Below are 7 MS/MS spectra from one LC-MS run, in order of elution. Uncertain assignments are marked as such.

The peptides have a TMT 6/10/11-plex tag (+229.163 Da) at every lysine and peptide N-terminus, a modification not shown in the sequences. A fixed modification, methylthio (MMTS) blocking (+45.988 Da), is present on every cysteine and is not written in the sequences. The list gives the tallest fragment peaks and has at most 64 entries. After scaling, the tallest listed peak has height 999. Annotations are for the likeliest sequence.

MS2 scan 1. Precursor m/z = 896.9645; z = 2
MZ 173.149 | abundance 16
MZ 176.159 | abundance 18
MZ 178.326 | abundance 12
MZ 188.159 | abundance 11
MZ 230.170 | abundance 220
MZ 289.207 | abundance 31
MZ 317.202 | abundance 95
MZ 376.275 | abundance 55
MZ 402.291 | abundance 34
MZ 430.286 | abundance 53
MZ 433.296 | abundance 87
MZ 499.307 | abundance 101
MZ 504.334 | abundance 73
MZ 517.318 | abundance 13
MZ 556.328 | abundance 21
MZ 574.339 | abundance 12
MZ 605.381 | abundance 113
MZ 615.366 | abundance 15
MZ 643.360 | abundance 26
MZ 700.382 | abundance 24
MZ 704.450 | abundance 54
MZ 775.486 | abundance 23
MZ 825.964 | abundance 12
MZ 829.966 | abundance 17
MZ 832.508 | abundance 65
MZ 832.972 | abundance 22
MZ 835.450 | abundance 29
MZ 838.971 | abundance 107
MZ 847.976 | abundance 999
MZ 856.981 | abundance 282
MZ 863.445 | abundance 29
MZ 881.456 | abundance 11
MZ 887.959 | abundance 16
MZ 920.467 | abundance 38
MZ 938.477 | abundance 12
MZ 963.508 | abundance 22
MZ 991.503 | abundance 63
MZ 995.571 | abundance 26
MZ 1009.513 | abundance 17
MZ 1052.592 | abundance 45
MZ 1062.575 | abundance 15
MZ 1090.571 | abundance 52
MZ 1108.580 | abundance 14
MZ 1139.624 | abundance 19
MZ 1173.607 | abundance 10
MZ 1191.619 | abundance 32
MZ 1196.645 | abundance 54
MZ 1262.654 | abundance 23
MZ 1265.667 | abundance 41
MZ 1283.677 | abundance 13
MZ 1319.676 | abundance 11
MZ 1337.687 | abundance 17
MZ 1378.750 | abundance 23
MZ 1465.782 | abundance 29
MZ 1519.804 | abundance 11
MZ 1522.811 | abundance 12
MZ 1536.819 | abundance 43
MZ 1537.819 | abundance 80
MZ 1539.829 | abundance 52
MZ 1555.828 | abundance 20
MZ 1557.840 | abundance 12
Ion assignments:
230.170  cleaved tag
289.207  a1
317.202  b1
376.275  y1
402.291  a2
430.286  b2
433.296  y2
499.307  b3-98
504.334  y3
556.328  b4-98
605.381  y4
643.360  b5-98
700.382  b6-98
704.450  y5
775.486  y6
832.508  y7
847.976  p-98(2+)
863.445  b7-98
887.959  p-18(2+)
920.467  b8-98
991.503  b9-98
995.571  y8
1052.592  y9
1090.571  b10-98
1139.624  y10
1191.619  b11-98
1196.645  y11
1262.654  b12-98
1265.667  y12-98
1319.676  b13-98
1378.750  y13-98
Peptide: SLS(+79.97)GSGYGAVTAGK
Chance of being right: 0.60
Lower-ranked matches: SLSGS(+79.97)GYGAVTAGK - 0.40
The peaks do not settle the modification site.

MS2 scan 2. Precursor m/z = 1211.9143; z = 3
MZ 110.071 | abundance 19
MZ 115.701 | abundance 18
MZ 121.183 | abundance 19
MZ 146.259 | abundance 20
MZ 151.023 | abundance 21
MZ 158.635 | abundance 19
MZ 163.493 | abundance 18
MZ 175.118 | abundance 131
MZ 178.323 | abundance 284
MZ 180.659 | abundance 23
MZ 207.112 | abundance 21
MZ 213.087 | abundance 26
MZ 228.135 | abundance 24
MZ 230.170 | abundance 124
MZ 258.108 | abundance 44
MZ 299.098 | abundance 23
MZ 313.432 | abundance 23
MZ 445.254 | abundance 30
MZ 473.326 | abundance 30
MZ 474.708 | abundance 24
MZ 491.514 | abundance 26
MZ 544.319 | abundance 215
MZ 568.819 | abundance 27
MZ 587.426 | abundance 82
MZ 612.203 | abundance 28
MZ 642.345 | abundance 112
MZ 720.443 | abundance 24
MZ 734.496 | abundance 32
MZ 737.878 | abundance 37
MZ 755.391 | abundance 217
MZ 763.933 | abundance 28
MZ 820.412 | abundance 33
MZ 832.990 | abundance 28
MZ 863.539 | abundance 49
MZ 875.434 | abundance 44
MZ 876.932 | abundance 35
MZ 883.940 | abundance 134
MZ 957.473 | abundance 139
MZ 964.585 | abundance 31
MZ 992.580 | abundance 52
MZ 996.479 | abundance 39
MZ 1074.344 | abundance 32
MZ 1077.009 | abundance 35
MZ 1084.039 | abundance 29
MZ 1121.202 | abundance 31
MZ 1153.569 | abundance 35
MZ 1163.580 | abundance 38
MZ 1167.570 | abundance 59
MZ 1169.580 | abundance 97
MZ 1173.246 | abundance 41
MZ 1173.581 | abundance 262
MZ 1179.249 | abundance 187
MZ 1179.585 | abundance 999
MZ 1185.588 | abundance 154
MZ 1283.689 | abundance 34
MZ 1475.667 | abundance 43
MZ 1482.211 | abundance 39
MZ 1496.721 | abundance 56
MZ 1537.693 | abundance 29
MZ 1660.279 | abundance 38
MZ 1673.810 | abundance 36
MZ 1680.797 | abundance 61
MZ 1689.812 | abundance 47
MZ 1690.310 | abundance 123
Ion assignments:
175.118  y1
230.170  cleaved tag
445.254  y4
544.319  y5
568.819  b6(2+)
587.426  b1
734.496  b2
755.391  y15(2+)
863.539  b3
875.434  y17-17(2+)
883.940  y17(2+)
957.473  y10
964.585  a4
992.580  b4
1179.249  p-98(3+)
1283.689  b7
1496.721  b24-98(2+)
Peptide: KFEEGSFTNSS(+79.97)DQEPEGLRPSGGDVQAAR
Chance of being right: 0.25
Lower-ranked matches: KFEEGSFTNS(+79.97)SDQEPEGLRPSGGDVQAAR - 0.25; KFEEGSFT(+79.97)NSSDQEPEGLRPSGGDVQAAR - 0.20; KFEEGS(+79.97)FTNSSDQEPEGLRPSGGDVQAAR - 0.15
The peaks do not settle the modification site.

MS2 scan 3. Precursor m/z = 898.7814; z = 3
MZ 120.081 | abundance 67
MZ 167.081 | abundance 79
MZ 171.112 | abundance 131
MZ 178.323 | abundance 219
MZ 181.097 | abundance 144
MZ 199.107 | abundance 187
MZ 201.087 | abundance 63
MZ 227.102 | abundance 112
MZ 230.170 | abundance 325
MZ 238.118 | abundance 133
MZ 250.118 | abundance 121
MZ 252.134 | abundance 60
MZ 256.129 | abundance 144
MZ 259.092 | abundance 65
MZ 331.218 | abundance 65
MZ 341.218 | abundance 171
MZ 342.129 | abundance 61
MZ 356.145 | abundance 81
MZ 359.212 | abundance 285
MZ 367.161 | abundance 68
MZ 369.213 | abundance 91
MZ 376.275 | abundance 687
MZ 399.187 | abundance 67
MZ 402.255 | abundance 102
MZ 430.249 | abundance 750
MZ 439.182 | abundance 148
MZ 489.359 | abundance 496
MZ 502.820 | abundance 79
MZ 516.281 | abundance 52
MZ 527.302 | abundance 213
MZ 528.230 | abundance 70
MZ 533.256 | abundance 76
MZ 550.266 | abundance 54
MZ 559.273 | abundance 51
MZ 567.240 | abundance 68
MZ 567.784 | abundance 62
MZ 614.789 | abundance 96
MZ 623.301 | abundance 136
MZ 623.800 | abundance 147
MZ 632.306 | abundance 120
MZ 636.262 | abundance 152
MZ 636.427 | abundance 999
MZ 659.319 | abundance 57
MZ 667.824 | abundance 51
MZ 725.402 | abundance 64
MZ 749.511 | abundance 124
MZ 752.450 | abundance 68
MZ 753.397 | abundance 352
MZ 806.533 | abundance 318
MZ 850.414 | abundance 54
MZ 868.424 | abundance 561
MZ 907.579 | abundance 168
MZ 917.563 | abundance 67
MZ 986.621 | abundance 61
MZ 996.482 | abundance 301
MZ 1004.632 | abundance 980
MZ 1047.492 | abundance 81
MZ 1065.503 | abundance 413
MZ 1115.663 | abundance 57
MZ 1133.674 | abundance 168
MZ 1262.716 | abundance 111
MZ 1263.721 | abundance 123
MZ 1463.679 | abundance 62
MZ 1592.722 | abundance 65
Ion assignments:
120.081  Imm-F
171.112  internal GI
181.097  internal PT-18
199.107  internal PT
201.087  internal AE
227.102  internal PE
230.170  cleaved tag
238.118  internal PTG-18
256.129  internal PTG
259.092  internal EE
331.218  a1
342.129  internal PED
356.145  internal EEP
359.212  b1
369.213  internal PTGI
376.275  y1
399.187  internal PTAE
402.255  a2
430.249  b2
439.182  internal PPED
489.359  y2
502.820  y7(2+)
516.281  internal PTGIF
527.302  b3
528.230  internal PTAEE
567.240  internal PPEDQ
636.427  y3
725.402  a5
749.511  y4
753.397  b5
806.533  y5
850.414  b6-18
868.424  b6
907.579  y6
986.621  y7-18
996.482  b7
1004.632  y7
1065.503  b8-98
1115.663  y8-18
1133.674  y8
1262.716  y9
1263.721  y9 iso1
1463.679  b12-98
1592.722  b13-98
Peptide: EAPPEDQS(+79.97)PTAEEPTGIFLK
Chance of being right: 0.99
Lower-ranked matches: n/a

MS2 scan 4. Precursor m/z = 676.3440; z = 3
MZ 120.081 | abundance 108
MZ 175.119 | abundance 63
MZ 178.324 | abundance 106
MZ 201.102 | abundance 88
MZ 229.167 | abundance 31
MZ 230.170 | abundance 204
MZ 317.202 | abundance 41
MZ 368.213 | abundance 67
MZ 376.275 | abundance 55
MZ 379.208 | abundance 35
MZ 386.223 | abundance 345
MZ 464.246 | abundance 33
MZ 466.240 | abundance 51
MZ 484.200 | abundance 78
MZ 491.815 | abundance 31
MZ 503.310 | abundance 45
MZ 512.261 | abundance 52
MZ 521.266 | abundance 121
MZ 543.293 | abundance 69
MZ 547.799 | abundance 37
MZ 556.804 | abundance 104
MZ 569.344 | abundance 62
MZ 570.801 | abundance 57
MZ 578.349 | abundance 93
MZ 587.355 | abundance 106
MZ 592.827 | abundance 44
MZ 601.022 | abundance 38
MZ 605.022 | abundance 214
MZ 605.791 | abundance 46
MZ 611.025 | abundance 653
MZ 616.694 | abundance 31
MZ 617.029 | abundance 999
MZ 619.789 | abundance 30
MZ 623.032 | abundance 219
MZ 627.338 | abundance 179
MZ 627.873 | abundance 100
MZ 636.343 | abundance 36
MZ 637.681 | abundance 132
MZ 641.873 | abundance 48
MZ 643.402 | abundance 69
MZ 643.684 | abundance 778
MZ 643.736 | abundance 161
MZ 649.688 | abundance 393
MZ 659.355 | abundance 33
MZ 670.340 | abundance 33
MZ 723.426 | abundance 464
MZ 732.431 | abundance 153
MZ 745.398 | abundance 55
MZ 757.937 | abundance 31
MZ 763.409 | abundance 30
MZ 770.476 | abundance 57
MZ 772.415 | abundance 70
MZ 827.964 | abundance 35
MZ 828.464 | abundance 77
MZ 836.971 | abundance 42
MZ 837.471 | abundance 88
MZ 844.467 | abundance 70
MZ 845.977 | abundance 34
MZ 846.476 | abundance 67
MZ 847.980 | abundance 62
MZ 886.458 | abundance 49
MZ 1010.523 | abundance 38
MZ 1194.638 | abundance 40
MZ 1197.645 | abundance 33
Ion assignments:
120.081  Imm-F
175.119  y1
230.170  cleaved tag
317.202  b1
379.208  y3
386.223  b2-98
466.240  y4
484.200  b2
543.293  b5(2+)
592.827  b6(2+)
627.338  b7-98(2+)
643.684  p-98(3+)
659.355  y6-17
670.340  p-18(3+)
723.426  y11-98(2+)
745.398  y7-98
763.409  y11-18(2+)
772.415  y11(2+)
844.467  y8-98
Peptide: SS(+79.97)PFKVS(+79.97)PLSFGR
Chance of being right: 0.98
Lower-ranked matches: n/a

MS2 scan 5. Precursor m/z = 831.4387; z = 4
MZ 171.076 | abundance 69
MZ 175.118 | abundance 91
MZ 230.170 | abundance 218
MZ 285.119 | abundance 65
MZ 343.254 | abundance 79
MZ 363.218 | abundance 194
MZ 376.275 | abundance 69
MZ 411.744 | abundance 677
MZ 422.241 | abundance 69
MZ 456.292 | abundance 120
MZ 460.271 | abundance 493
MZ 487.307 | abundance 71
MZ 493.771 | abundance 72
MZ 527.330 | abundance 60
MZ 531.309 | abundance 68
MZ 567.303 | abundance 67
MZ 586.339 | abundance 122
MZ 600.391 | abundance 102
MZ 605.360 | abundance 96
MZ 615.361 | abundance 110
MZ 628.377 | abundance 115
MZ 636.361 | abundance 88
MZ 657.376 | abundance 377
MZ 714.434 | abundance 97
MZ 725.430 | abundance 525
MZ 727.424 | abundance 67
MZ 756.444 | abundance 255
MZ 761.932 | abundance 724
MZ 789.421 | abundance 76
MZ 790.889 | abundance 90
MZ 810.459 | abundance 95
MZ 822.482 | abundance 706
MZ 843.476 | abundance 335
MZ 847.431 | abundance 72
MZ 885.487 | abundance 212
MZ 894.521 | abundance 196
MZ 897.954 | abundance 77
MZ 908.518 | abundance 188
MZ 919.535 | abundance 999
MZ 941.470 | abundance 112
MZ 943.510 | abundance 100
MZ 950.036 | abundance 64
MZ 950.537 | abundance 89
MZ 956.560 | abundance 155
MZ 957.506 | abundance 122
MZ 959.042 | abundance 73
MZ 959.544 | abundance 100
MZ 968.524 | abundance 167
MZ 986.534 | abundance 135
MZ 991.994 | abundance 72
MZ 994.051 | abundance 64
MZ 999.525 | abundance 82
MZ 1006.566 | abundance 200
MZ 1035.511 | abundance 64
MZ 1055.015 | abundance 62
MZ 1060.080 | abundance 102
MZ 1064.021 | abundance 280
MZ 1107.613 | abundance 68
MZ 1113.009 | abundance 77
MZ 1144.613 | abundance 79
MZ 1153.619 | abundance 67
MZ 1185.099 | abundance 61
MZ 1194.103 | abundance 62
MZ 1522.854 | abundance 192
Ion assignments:
175.118  y1
230.170  cleaved tag
343.254  b1
363.218  y7(2+)
411.744  y8(2+)
456.292  y4
460.271  y9(2+)
487.307  b3
527.330  y5
600.391  b4
605.360  b9(2+)
628.377  y6
714.434  b5
725.430  y7
727.424  b11(2+)
761.932  b12-98(2+)
810.459  b13-98(2+)
822.482  y8
843.476  b6
908.518  b15-98(2+)
919.535  y9
956.560  b7
957.506  b15(2+)
959.042  b16-98(2+)
959.544  b16-98(2+) iso1
999.525  b16-17(2+)
1006.566  y10
1107.613  y11
1153.619  b20-98(2+)
1194.103  b20-17(2+)
1522.854  b12-98
Peptide: LSGINEIPRPFS(+79.97)PPVTSNTSPPPTAPLAR
Chance of being right: 0.99
Lower-ranked matches: n/a

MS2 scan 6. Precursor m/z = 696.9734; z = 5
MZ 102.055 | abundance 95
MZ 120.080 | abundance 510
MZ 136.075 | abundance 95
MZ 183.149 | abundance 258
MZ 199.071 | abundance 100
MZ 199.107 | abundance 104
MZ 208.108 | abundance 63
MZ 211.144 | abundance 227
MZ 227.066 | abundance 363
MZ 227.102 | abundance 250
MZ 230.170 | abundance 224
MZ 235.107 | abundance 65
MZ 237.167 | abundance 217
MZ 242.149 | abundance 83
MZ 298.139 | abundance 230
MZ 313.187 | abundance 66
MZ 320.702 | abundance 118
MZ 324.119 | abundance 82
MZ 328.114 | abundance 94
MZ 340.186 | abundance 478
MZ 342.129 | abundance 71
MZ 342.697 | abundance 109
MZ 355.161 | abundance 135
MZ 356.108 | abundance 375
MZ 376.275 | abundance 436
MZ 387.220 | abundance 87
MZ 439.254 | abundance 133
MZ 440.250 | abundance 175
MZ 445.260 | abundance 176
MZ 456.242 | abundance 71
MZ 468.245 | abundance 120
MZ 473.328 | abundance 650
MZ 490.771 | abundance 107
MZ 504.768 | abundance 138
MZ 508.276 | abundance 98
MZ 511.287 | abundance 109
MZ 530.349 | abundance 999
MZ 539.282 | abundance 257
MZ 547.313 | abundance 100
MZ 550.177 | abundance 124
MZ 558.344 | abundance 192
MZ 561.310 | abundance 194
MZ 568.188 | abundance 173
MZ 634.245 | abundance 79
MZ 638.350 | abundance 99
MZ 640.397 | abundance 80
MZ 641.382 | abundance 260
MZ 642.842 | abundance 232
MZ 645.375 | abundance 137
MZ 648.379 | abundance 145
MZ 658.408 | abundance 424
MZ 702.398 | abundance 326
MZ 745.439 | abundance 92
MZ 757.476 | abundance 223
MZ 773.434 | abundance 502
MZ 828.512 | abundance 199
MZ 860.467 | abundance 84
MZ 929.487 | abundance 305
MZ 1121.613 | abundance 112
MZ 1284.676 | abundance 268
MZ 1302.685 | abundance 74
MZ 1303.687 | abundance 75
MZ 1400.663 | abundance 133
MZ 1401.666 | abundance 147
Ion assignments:
102.055  Imm-E
120.080  Imm-F
136.075  Imm-Y
183.149  internal PL-28
199.107  internal PE-28
211.144  internal PL
227.102  internal PE
230.170  cleaved tag
235.107  internal SF
237.167  y2(2+)
242.149  internal AGL
298.139  internal PEA
313.187  internal AGLA
340.186  internal PLE
355.161  internal PEAG
376.275  y1
439.254  internal PLEV
445.260  b3
468.245  internal PEAGL
473.328  y2
530.349  y3
539.282  internal PEAGLA
558.344  b4
640.397  y4-18
641.382  y4-17
645.375  b5
648.379  y11(2+)
658.408  y4
702.398  b6
745.439  a7
757.476  y5
773.434  b7
828.512  y6
860.467  b8
929.487  b9-98
1302.685  b12-98
1303.687  b12-98 iso1
1400.663  b12
1401.666  b12 iso1
Peptide: GSALSGASS(+79.97)PLYPLEVSFLPEAGLAVQGPK
Chance of being right: 0.95
Lower-ranked matches: n/a

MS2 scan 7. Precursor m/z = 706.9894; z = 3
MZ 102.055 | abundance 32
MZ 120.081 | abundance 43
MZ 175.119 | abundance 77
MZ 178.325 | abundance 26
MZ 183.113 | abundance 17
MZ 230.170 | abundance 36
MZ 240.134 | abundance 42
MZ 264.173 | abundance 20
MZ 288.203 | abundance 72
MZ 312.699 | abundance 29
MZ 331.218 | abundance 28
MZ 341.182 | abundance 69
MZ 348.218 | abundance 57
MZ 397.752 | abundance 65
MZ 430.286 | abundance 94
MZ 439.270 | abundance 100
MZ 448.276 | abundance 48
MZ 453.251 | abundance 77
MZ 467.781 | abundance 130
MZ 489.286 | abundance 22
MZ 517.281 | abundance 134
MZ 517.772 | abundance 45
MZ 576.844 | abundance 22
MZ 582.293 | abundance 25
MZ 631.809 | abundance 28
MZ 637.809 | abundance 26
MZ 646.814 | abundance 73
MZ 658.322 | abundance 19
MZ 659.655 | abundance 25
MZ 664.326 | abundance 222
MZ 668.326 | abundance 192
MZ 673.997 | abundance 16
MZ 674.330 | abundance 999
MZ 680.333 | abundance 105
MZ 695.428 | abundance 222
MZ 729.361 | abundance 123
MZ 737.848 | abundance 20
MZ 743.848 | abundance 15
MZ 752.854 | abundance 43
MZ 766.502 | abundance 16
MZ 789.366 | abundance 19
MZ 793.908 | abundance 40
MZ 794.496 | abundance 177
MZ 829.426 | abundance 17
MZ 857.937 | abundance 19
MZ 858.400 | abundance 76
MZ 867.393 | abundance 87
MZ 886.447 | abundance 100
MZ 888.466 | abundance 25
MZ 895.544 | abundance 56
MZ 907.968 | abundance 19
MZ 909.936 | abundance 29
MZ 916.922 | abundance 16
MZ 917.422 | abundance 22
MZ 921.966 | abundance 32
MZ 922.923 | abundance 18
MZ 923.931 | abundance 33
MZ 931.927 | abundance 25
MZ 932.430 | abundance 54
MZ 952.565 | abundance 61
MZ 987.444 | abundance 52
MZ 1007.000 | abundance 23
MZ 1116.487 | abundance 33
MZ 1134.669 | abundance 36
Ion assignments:
102.055  Imm-E
120.081  Imm-F
175.119  y1
230.170  cleaved tag
288.203  y2
331.218  b1
453.251  y8-98(2+)
489.286  a3
517.281  b3
517.772  y9-98(2+)
582.293  y10-98(2+)
646.814  y11-98(2+)
674.330  p-98(3+)
729.361  b5
752.854  y13-98(2+)
789.366  b12(2+)
858.400  b6
867.393  b14-98(2+)
923.931  b15-98(2+)
987.444  b7
1116.487  b8
Peptide: TGEPDEEEGTFRSS(+79.97)IR
Chance of being right: 0.70
Lower-ranked matches: TGEPDEEEGTFRS(+79.97)SIR - 0.20; TGEPDEEEGT(+79.97)FRSSIR - 0.05
The peaks do not settle the modification site.

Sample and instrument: Organism: Mus musculus. The sample: strain: C57BL/6J; material: quadriceps muscle; extract: TiO2 phosphopeptide enrichment (acetyl-lysine flow-through); sex: female; mixed groups: young, aged, aged + Corylin, pooled reference. The digest was prepared with trypsin. Instrument = Orbitrap Fusion Lumos.